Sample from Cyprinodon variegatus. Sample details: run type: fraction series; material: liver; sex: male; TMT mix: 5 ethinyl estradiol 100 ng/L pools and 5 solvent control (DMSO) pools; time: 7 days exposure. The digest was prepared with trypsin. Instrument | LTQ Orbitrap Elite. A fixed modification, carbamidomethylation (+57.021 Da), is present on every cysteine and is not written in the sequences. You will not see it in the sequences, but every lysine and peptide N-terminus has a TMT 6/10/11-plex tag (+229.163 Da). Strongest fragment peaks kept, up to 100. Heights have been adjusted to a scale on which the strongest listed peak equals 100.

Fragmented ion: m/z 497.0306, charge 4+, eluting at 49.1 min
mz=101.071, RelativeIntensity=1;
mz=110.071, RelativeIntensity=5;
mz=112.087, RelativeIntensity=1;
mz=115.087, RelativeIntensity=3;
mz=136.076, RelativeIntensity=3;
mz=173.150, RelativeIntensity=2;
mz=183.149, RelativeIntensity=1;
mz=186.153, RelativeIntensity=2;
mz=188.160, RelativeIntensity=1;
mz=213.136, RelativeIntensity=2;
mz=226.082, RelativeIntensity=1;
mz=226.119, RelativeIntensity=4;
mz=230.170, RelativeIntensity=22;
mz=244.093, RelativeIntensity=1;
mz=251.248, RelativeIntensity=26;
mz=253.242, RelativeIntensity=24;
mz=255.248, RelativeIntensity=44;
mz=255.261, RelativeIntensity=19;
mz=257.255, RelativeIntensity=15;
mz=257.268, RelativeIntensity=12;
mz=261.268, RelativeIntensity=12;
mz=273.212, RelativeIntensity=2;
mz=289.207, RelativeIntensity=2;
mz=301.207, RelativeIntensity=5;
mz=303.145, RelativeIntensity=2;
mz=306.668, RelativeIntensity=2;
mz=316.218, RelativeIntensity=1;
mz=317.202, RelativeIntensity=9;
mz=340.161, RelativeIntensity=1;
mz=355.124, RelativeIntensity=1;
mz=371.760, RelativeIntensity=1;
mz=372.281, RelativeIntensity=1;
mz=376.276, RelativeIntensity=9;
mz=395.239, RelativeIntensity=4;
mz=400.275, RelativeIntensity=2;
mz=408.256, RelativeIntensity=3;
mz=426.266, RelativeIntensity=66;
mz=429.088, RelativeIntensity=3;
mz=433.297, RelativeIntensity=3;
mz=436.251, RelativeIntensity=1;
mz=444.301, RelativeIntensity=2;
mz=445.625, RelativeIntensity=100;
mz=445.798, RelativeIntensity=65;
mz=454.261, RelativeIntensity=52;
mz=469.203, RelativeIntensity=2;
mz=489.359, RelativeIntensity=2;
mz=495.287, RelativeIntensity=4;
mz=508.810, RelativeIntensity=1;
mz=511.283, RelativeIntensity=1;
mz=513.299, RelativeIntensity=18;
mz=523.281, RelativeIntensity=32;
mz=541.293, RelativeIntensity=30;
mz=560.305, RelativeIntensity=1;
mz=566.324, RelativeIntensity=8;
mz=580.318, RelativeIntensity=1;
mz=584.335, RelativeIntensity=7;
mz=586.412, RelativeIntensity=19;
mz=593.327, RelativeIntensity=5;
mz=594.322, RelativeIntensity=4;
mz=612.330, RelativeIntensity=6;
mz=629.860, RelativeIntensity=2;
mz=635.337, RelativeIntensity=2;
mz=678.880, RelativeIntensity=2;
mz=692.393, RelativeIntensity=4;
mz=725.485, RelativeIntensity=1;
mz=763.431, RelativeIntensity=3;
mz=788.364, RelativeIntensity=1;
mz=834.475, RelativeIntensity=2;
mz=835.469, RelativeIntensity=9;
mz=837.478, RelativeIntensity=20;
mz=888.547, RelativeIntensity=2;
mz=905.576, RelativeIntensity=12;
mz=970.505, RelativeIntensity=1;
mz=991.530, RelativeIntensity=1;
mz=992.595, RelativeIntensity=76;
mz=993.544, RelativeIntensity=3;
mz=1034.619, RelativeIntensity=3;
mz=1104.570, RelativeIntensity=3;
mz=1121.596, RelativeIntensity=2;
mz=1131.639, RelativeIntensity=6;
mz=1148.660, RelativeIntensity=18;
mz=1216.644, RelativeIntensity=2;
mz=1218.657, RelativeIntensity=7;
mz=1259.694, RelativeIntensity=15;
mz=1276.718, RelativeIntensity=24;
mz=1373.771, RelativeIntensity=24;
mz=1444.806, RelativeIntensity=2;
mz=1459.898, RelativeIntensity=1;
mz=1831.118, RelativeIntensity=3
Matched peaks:
101.071  imm Q
110.071  imm H
112.087  imm R-NH3
136.076  imm Y
226.082  internal NE-H2O
226.119  internal PQ
230.170  cleaved tag
244.093  internal NE
289.207  a1
306.668  b4++
317.202  b1
340.161  internal PQN
371.760  y4++
376.276  y1
426.266  a2
436.251  b2-H2O
454.261  b2
469.203  internal PQNE
489.359  y2
508.810  y6-H2O++
511.283  y11+++
513.299  a3
523.281  b3-H2O
541.293  b3
566.324  y7-NH3++
584.335  a4
586.412  y3
594.322  b4-H2O
612.330  b4
629.860  y8-H2O++
678.880  y9-NH3++
725.485  y4-NH3
788.364  internal PQNEYR
888.547  y5-NH3
905.576  y5
1034.619  y6
1131.639  y7-NH3
1148.660  y7
1259.694  y8-NH3
1276.718  y8
1373.771  y9
1444.806  y10
Top candidate: SHSAPQNEYRPIK
Confidence: firm
Mods: only the fixed ones; Theoretical neutral mass: 1984.0896 Da; Share of listed intensity explained: 46%; Cleavages seen: 12 of 12; Precursor neutral mass: 1984.093 Da; Order not shown by the fragments: none